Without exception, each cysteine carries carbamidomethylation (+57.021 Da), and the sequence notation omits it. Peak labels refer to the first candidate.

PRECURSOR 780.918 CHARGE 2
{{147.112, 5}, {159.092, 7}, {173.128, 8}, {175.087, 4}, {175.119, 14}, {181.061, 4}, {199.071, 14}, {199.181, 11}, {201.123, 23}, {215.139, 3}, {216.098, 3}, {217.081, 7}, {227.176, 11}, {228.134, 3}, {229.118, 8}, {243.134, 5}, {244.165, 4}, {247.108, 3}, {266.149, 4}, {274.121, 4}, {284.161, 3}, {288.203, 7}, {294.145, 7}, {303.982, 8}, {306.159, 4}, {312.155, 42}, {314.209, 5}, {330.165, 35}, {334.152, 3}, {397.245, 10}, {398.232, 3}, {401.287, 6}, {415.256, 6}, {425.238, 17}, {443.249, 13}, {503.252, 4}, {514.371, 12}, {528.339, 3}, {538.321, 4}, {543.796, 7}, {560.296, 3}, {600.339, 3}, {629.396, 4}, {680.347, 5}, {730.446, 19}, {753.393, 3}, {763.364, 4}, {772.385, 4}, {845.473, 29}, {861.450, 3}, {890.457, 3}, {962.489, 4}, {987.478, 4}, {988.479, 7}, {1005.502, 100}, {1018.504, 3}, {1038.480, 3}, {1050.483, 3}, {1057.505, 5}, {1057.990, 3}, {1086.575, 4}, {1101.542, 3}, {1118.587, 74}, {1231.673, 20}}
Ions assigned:
175.119	y1+
288.203	y2+
401.287	y3+
514.371	y4+
629.396	y5+
730.446	y6+
845.473	y7+
1005.502	y8+
503.252	y8++
1118.587	y9+
1231.673	y10+
217.081	b2+
330.165	b3+
443.249	b4+
988.479	y8-NH3+
199.071	b2-H2O+
312.155	b3-H2O+
425.238	b4-H2O+
538.321	b5-H2O+
415.256	a4+
173.128	int(SL-CO)
199.181	int(LL-CO)
201.123	int(SL)
227.176	int(LL)
229.118	int(DL)
274.121	int(LC)
314.209	int(SLL)
Proposed peptide: ESLLLCDTDLLLR
Estimated probability: 0.99
Mods: only the fixed ones
Monoisotopic mass: 1559.8229 Da
Backbone bonds with an ion: 11 of 12
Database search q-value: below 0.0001
Organism: Bos taurus
Observed mass: 1559.821 Da

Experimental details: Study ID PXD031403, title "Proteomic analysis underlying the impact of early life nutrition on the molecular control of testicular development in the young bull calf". The biological material was derived from Bos taurus. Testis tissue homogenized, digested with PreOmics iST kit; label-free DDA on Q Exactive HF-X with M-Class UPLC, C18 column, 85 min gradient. Experimental condition: material: testes parenchyma. Protease used: trypsin. Ion dissociation was performed by HCD.